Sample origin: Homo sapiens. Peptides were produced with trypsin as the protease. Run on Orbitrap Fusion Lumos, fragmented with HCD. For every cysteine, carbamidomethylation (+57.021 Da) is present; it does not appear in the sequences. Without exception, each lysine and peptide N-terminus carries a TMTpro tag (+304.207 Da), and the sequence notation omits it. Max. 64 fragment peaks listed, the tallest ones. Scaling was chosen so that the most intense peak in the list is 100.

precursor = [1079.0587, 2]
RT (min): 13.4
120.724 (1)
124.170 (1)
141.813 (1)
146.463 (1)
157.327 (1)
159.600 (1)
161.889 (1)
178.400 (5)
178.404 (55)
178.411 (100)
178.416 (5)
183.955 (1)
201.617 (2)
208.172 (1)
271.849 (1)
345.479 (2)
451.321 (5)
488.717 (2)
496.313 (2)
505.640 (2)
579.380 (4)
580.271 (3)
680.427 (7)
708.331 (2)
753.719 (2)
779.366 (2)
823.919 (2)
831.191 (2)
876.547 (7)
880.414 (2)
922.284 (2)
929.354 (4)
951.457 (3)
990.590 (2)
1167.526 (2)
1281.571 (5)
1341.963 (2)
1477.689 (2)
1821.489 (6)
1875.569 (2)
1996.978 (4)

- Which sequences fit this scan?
  CDQATAESNPVTQK
P(correct): 99%

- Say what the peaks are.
  y1 (451.321), y2 (579.380), b2 (580.271), y3 (680.427), b3 (708.331), b4 (779.366), y5 (876.547), b5 (880.414), b6 (951.457), y6 (990.590), b8 (1167.526), b9 (1281.571), b11 (1477.689)

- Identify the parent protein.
  Zinc finger ZZ-type and EF-hand domain-containing protein 1 (ZZEF1, O43149), residues 2553 to 2566.

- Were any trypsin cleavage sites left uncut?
  No site was missed.